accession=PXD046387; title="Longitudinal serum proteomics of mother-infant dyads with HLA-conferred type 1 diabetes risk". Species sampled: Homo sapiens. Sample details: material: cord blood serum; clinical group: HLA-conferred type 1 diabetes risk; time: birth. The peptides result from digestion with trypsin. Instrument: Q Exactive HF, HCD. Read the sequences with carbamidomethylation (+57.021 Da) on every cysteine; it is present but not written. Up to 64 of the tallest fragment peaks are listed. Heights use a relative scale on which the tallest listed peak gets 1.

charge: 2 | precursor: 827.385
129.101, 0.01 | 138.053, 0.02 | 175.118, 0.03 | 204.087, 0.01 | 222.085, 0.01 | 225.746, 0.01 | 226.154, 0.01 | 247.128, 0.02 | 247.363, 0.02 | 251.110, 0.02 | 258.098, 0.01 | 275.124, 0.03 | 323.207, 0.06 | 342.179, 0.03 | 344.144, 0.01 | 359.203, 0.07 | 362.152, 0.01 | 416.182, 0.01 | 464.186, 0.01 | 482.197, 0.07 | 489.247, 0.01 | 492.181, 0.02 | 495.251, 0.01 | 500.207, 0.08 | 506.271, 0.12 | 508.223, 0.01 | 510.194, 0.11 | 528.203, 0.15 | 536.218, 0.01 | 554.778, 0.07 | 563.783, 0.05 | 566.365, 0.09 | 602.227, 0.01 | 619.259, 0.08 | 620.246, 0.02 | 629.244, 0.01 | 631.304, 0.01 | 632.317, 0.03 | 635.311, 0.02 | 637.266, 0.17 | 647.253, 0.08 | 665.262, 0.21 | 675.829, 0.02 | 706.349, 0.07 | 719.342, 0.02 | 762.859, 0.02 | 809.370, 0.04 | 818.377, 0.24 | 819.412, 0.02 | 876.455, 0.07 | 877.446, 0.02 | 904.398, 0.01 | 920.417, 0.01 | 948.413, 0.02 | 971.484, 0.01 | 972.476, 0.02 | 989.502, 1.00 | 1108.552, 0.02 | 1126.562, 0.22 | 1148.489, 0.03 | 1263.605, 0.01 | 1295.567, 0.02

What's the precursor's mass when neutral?
A neutral mass of 1652.755 Da follows from (m/z − 1.00728) × 2.

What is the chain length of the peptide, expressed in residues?
Length: 15 residues.

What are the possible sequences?
ESSSHHP(ox)GIAEFPSR (confidence 0.90)

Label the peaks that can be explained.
[(175.12, "y1"), (247.13, "internal HH-CO"), (275.12, "internal HH"), (342.18, "y3-NH3"), (359.20, "y3"), (489.25, "y4-NH3"), (495.25, "y9++"), (500.21, "a5"), (506.27, "y4"), (510.19, "b5-H2O"), (528.20, "b5"), (554.78, "y10-H2O++"), (563.78, "y10++"), (631.30, "internal P(ox)GIAEF"), (632.32, "y11++"), (635.31, "y5"), (637.27, "a6"), (647.25, "b6-H2O"), (665.26, "b6"), (675.83, "y12++"), (706.35, "y6"), (719.34, "y13++"), (762.86, "y14++"), (818.38, "parent-H2O++"), (876.46, "y8"), (920.42, "a9"), (948.41, "b9"), (971.48, "y9-H2O"), (972.48, "y9-NH3"), (989.50, "y9"), (1108.55, "y10-H2O"), (1126.56, "y10"), (1148.49, "b11"), (1295.57, "b12")]

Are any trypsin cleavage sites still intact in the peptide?
No.

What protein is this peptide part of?
Fibrinogen alpha chain (FGA, P02671), residues 559 to 573.